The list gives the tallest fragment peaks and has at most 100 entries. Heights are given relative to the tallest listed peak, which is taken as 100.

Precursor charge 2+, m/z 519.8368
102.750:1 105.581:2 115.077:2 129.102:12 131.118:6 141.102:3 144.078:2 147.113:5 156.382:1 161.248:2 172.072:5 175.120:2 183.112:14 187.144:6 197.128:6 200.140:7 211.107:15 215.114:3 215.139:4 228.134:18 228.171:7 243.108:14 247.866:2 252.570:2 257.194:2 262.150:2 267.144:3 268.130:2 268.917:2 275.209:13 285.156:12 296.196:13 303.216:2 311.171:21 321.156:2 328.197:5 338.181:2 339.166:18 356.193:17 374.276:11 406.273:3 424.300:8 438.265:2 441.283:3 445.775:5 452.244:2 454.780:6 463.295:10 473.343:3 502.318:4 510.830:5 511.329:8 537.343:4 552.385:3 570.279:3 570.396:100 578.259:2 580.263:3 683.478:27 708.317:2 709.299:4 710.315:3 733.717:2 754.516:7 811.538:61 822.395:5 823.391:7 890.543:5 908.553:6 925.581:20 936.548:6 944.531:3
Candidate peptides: {"LNGAIPVVKK": "99%"}
Modifications: none
Formula: C48H87N13O12
Explained intensity: 75%
Bond coverage: 9 of 9
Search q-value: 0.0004
Protein's organism: Eubacterium maltosivorans
Measured neutral mass: 1037.659 Da
Fragment matches: {"129.102": "y1-H2O", "144.078": "int. NG-CO", "147.113": "y1", "172.072": "int. NG", "197.128": "int. PV", "200.140": "a2", "211.107": "b2-NH3", "228.134": "b2", "228.171": "int. VK", "243.108": "int. NGA", "267.144": "b3-H2O", "268.130": "b3-NH3", "275.209": "y2", "285.156": "b3", "296.196": "int. PVV", "328.197": "a4", "338.181": "b4-H2O", "339.166": "b4-NH3", "356.193": "b4", "374.276": "y3", "406.273": "y8^2", "438.265": "b9-NH3^2", "452.244": "b5-NH3", "454.780": "y9-NH3^2", "463.295": "y9^2", "473.343": "y4", "510.830": "prec-H2O^2", "511.329": "prec-NH3^2", "570.396": "y5", "683.478": "y6", "754.516": "y7", "811.538": "y8", "908.553": "y9-NH3", "925.581": "y9"}

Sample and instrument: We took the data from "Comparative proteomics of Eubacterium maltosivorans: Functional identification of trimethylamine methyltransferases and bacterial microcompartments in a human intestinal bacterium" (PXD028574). Species: Eubacterium maltosivorans. Conditions of this sample: material: cells; medium: basal medium with 2.5 g/L peptone and 2.5 g/L yeast extract; treatment: betaine; dose: 20 mM; time: late exponential phase. Proteins were subjected to digestion with trypsin. Instrument = Orbitrap Exploris 480; fragmentation = HCD.